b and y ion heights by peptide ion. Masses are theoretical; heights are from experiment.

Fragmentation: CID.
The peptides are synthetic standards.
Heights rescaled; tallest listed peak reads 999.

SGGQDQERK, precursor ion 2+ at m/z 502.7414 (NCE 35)
145.061 : 38 "b2"
280.661 : 77 "y4++"
303.214 : 692 "y2"
330.141 : 115 "b4"
402.204 : 115 "y6++"
429.689 : 77 "b8++"
430.715 : 884 "y7++"
432.257 : 307 "y3"
445.168 : 500 "b5"
459.225 : 423 "y8++"
560.315 : 999 "y4"
573.226 : 115 "b6"
675.342 : 423 "y5"
702.269 : 192 "b7"
858.370 : 307 "b8"

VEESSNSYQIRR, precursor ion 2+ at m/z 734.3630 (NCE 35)
229.118 : 50 "b2"
331.220 : 10 "y2"
358.161 : 30 "b3"
411.733 : 20 "y6++"
444.304 : 20 "y3"
445.193 : 20 "b4"
468.754 : 50 "y7++"
555.786 : 589 "y9++"
572.363 : 20 "y4"
620.307 : 999 "y10++"
646.268 : 20 "b6"
684.829 : 50 "y11++"
822.458 : 30 "y6"
936.501 : 50 "y7"
1023.533 : 10 "y8"
1024.422 : 20 "b9"
1293.607 : 180 "b11"

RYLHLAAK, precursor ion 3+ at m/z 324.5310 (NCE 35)
147.113 : 149 "y1"
201.639 : 42 "y4++"
218.150 : 106 "y2"
270.169 : 128 "y5++"
285.661 : 999 "b4++"
289.187 : 425 "y3"
342.203 : 446 "b5++"
377.722 : 638 "b6++"
402.271 : 659 "y4"
408.242 : 85 "y7++"
413.240 : 446 "b7++"
433.256 : 574 "b3"
539.330 : 21 "y5"
570.315 : 340 "b4"